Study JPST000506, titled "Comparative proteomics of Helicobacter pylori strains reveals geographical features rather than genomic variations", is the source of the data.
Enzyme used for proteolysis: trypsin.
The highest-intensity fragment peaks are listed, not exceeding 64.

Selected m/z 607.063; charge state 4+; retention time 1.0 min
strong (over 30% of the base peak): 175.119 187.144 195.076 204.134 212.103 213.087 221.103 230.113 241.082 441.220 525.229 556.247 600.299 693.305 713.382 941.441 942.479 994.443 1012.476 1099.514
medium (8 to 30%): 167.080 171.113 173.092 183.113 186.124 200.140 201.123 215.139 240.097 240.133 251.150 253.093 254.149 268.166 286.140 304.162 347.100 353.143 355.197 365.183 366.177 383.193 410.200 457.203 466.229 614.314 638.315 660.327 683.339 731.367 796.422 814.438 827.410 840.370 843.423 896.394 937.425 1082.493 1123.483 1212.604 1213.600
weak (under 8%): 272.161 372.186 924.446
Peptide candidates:
1. VGGKEEITQVATISANSDH[+57.0215]NIGK: 50%
2. VGGKEEITQVATISANSD[+57.0215]HNIGK: 15%
3. anything else: 35%
Positional isomers that this scan does not fully resolve.
Assigned peaks for the leading candidate: a3+ 186.12 | y2+ 204.13 | int(VAT-H2O) 254.15 | int(VAT) 272.16 | int(GGKE) 372.19 | b6+ 600.30 | b7+ 713.38 | b8-H2O+ 796.42 | b8+ 814.44 | y7+ 827.41 | b17++ 843.42 | y8+ 941.44 | b9+ 942.48 | y9+ 1012.48 | y10-NH3+ 1082.49 | y10+ 1099.51 | y11+ 1212.60